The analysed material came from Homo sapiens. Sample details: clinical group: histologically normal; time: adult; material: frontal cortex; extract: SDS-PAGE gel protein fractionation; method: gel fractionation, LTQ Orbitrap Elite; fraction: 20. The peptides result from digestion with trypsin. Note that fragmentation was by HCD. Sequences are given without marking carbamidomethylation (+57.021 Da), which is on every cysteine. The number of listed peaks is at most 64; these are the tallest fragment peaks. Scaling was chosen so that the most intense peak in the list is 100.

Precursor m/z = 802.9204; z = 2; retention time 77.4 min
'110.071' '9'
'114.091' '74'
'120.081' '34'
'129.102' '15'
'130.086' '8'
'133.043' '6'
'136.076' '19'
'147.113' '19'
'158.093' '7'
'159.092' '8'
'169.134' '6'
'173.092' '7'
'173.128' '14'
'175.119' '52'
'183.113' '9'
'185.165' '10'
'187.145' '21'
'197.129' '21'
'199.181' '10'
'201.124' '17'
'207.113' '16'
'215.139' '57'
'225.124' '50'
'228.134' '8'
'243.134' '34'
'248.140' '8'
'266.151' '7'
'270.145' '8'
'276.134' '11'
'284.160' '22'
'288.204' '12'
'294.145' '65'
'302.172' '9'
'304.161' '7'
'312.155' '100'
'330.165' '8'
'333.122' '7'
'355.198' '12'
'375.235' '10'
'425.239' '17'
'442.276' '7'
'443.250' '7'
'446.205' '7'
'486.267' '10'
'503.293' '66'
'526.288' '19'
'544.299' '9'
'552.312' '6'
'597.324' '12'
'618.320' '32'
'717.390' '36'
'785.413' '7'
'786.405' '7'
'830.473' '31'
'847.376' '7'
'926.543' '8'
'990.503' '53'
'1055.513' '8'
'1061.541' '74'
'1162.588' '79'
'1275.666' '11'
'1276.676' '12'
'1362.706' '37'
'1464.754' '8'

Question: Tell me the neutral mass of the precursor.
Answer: Result 1603.826 Da; calc: (m/z − 1.00728) × 2.

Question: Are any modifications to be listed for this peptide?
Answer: Yes. To report: acetylation on the N-terminus.

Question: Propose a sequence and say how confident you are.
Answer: [+42.0106]-VTSLTACLVDQSLR
Probability: 99%

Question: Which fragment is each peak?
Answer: [(312.155, "b3-H2O"), (1162.588, "y10"), (114.091, "a1"), (1061.541, "y9"), (503.293, "y4"), (215.139, "a2"), (990.503, "y8"), (175.119, "y1"), (225.124, "b2-H2O"), (1362.706, "y12"), (717.390, "y6"), (243.134, "b2"), (618.320, "y5"), (830.473, "y7"), (526.288, "b5-H2O"), (201.124, "internal-SL"), (425.239, "b4-H2O"), (173.128, "internal-SL-CO"), (1276.676, "y11 isotope"), (288.204, "y2"), (597.324, "b6-H2O"), (1275.666, "y11"), (375.235, "y3"), (486.267, "y4-NH3"), (183.113, "internal-SL-H2O"), (302.172, "a3"), (544.299, "b5"), (330.165, "b3"), (158.093, "y1-NH3"), (443.250, "b4"), (173.092, "internal-TA"), (333.122, "internal-TAC"), (446.205, "internal-LTAC"), (133.043, "immonium C(cam)")]

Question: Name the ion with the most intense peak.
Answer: The ion at m/z 312.155 is b3-H2O, corresponding to the first 3 residues (VTS), charge 1+ after loss of water.